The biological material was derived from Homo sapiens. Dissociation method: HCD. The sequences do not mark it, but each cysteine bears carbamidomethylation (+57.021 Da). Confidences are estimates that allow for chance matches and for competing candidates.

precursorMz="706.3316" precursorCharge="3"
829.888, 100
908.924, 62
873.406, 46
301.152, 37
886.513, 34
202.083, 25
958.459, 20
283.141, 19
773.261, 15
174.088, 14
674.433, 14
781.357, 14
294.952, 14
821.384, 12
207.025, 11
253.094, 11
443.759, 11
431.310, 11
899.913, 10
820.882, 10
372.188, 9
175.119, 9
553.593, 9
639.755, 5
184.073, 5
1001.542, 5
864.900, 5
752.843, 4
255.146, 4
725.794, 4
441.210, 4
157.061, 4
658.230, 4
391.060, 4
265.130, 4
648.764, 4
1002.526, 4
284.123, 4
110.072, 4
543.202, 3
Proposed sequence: NSVASPGTGDDDDPDKDKKR
Certainty: near certain
Not ruled out: -
Molecular formula: C84H137N27O37
Monoisotopic mass: 2115.9669 Da
Precursor error: +2.9 ppm
Measured neutral mass: 2115.973 Da
Order not shown by the fragments: N1-S2, T8-D12, P14-D15, K16-D17
Peak annotations: 174.09 -> a2, 175.12 -> y1, 184.07 -> b2-H2O, 202.08 -> b2, 283.14 -> b3-H2O, 284.12 -> b3-NH3, 301.15 -> b3, 372.19 -> b4, 431.31 -> y3, 441.21 -> b5-H2O, 443.76 -> y7++, 674.43 -> y5, 752.84 -> y13++, 781.36 -> y14++, 820.88 -> y15-H2O++, 821.38 -> y15-H2O++ iso1, 829.89 -> y15++, 864.90 -> y16-NH3++, 873.41 -> y16++, 886.51 -> y7, 899.91 -> y17-H2O++, 908.92 -> y17++, 958.46 -> y18++, 1001.54 -> y8